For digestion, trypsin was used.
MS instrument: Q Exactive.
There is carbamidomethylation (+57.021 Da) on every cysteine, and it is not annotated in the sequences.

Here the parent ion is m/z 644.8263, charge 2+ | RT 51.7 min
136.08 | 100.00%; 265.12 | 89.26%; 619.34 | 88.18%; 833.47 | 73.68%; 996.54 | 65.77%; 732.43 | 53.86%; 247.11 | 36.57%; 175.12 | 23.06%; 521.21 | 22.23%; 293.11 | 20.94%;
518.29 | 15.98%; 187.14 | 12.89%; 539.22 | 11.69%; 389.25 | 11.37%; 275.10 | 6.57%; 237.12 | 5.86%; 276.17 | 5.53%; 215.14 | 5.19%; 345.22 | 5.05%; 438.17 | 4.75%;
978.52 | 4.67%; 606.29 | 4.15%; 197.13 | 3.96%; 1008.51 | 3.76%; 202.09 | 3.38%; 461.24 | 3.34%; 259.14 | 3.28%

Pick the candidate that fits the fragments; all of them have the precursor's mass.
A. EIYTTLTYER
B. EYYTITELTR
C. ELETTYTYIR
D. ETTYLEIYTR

Final answer: B, EYYTITELTR. The b and y ion matches total 1 for A, 9 for B, 1 for C and 2 for D.

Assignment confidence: very high
Fragment matches:
136.08	Y immonium
175.12	y1
187.14	int TI-CO
197.13	int TI-H2O
215.14	int TI
259.14	y2-NH3
265.12	a2
275.10	b2-H2O
276.17	y2
293.11	b2
389.25	y3
438.17	b3-H2O
518.29	y4
539.22	b4-H2O
619.34	y5
732.43	y6
833.47	y7
978.52	y8-H2O
996.54	y8